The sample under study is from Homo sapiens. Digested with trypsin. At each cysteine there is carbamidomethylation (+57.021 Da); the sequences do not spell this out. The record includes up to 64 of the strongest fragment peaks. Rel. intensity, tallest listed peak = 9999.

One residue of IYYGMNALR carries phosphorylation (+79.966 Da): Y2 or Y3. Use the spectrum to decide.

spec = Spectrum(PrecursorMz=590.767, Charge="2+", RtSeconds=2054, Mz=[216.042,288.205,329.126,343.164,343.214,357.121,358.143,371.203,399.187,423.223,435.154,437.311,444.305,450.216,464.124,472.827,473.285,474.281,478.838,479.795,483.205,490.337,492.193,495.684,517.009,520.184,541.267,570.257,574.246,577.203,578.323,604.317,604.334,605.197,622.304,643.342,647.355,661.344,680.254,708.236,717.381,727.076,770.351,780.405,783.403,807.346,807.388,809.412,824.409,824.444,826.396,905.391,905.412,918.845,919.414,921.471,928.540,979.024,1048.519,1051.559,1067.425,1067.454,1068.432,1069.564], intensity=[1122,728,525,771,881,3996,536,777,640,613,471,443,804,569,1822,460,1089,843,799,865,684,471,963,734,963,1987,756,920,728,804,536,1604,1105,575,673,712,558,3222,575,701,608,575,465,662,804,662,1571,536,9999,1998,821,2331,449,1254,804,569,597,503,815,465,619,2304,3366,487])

When tested against b2 at 357.121 and y7 at 824.409, the placement at Y2 holds and the placement at Y3 does not. Result: site Y2, IY[Phospho]YGMNALR.

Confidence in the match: near certain
Fragment matches: immonium Y(ph) (216.042), y2 (288.205), a2 (329.126), b2 (357.121), internal Y[Phospho]YG (464.124), y4 (473.285), a3 (492.193), b3 (520.184), b4 (577.203), y5 (604.317), y6 (661.344), a5 (680.254), b5 (708.236), y7-NH3 (807.388), y7 (824.409), y8 (1067.425)